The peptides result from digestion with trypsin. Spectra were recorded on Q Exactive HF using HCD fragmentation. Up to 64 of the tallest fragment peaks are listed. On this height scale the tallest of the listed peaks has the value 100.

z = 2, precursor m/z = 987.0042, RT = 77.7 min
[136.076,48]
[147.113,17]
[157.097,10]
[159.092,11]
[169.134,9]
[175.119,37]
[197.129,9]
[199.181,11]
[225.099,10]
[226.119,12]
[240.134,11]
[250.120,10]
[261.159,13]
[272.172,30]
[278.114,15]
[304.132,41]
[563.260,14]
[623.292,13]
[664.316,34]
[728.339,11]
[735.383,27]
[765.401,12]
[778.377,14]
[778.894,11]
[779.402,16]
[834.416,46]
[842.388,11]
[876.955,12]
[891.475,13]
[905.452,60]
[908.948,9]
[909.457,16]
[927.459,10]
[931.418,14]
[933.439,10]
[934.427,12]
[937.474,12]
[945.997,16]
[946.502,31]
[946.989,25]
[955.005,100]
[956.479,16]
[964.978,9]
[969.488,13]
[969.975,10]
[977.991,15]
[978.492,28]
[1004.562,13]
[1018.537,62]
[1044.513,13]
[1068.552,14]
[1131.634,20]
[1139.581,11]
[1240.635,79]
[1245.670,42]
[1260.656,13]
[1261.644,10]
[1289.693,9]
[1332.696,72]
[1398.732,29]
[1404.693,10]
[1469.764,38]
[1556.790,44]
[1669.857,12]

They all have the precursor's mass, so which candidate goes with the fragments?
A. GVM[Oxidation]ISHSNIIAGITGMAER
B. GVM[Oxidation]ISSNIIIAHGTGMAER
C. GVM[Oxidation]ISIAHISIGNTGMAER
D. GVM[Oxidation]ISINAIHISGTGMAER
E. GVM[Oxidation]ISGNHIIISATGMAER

A, which is GVM[Oxidation]ISHSNIIAGITGMAER.

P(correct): 99%
Fragment annotation: [(955.01, "parent-CH4SO(2+)"), (1332.70, "y13"), (1018.54, "y10"), (905.45, "y9"), (834.42, "y8"), (1556.79, "y15"), (1245.67, "y12"), (304.13, "b3"), (1469.76, "y14"), (175.12, "y1"), (664.32, "y6"), (978.49, "parent-NH3(2+)"), (735.38, "y14(2+)"), (1131.63, "y11"), (909.46, "y17(2+)+i"), (779.40, "y15(2+)+i"), (977.99, "parent-H2O(2+)"), (563.26, "y5"), (1068.55, "b10"), (891.48, "b9-CH4SO"), (623.29, "b6-H2O"), (937.47, "b9-H2O"), (1669.86, "b17"), (876.96, "y17-CH4SO(2+)"), (778.89, "y15(2+)"), (842.39, "b8"), (1139.58, "b11"), (728.34, "b7"), (240.13, "b3-CH4SO"), (157.10, "b2"), (225.10, "SH internal"), (908.95, "y17(2+)")]